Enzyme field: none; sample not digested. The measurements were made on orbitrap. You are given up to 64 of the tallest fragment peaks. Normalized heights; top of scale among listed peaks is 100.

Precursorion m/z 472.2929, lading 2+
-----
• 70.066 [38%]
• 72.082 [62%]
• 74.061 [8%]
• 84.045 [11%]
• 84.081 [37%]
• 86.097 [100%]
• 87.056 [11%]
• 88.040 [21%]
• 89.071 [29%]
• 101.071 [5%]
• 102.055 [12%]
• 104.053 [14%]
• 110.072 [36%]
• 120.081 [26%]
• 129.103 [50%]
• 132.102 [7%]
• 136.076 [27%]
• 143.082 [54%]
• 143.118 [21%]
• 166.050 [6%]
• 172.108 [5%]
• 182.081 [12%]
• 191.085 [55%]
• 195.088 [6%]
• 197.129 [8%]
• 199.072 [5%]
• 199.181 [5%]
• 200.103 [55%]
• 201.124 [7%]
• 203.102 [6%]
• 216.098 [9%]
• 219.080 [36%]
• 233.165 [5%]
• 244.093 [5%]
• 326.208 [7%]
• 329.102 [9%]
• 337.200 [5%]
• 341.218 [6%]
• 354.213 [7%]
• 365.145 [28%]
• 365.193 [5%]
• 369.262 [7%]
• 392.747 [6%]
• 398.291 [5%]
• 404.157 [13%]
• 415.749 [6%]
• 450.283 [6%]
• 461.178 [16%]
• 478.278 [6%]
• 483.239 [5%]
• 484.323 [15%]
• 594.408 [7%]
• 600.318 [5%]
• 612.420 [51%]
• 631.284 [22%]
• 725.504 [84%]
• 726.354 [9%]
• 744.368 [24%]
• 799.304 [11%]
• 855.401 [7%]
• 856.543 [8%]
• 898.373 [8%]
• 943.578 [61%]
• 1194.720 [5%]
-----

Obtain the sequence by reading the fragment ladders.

Precursor m/z 472.2929, charge 2+, neutral mass 942.571 Da.

Beginning at water plus a proton (19.018), read the y ions from the C-terminus:
y1 132.102: +113.084 = L/I
y 484.323: +352.221 = a gap, not read here
y 612.420: +128.097 = K
y 725.504: +113.084 = L/I
y 856.543: +131.039 = M
MH+ minus the last y ion: 87.04 = S

Putting the steps together: SMLK[gap 352.221]L. This is not a full sequence. Mass does not tell L from I, so L stands for either.

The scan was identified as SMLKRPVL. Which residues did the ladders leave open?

352.221 = RPV (calculated 352.222)
Peptide mass: 942.568 Da (calculated).

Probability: 0.99
Marked peaks: immonium L/I = 86.097 | y(6)+ = 725.504 | immonium V = 72.082 | prec+ = 943.578 | a(2)+ = 191.085 | y(5)+ = 612.420 | immonium P = 70.066 | immonium K-NH3 = 84.081 | b(2)+ = 219.080 | y(4)+ = 484.323 | immonium M = 104.053 | y(7)+ = 856.543 | y(1)+ = 132.102 | int. LKR = 398.291